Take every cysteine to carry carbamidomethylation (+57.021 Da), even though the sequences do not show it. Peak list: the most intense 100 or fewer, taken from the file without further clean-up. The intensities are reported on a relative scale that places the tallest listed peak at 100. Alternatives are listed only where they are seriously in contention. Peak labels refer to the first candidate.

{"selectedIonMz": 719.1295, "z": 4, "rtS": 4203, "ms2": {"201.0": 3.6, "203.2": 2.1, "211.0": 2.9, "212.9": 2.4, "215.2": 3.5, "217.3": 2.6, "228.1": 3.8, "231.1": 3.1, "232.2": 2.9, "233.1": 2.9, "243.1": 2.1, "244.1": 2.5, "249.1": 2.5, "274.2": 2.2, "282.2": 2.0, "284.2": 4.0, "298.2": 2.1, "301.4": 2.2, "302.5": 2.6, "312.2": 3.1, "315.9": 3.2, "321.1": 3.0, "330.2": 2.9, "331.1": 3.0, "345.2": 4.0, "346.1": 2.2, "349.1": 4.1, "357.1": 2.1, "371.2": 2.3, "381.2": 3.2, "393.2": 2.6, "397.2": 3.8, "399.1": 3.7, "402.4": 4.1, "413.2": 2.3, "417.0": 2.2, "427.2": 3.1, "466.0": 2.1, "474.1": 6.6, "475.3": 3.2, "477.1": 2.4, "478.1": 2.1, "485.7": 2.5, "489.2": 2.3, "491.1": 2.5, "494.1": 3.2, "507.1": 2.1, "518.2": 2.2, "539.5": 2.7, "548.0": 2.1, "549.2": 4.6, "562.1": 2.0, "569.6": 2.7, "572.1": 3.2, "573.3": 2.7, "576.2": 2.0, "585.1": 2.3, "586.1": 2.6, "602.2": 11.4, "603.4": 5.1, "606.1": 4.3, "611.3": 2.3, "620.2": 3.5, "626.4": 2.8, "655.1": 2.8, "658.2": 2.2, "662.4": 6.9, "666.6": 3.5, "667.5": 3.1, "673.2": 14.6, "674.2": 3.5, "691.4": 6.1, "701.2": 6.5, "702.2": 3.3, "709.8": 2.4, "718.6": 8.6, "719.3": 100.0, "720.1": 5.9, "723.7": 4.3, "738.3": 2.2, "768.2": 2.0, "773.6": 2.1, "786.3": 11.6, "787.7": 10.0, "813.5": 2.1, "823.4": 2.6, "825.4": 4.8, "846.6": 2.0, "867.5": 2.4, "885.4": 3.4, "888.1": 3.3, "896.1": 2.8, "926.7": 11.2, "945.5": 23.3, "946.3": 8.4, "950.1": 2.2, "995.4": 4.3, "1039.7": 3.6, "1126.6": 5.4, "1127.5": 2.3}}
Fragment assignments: y2 = 274.2 | b3 = 298.2 | y3 = 345.2 | b4 = 397.2 | y4 = 474.1 | y5 = 602.2 | y5+i = 603.4 | y6 = 673.2 | y6+i = 674.2 | y7 = 786.3 | b14²⁺ = 787.7 | b15²⁺ = 823.4 | y8-H2O = 867.5 | y8 = 885.4 | b16²⁺ = 888.1 | b17²⁺ = 945.5
First choice: VPTVQEIADHLEIEAEDVVLAQEAVR
How sure: high
Chemical formula: C125H205N33O44
Theoretical neutral mass: 2872.4818 Da
Bond coverage: 13 of 25
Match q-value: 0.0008
From protein: RNA polymerase sigma-F factor (sigF, P07860)
Location: 134-159

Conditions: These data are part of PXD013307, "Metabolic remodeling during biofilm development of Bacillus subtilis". The specimen is from Bacillus subtilis subsp. subtilis NCIB 3610 = ATCC 6051 = DSM 10. Conditions of this sample: strain: NCIB 3610; material: pellicle biofilm cells; time: 28 h. Cleaved with trypsin. Precursors were fragmented using HCD. The fragment scans are low resolution (about ±0.5 m/z).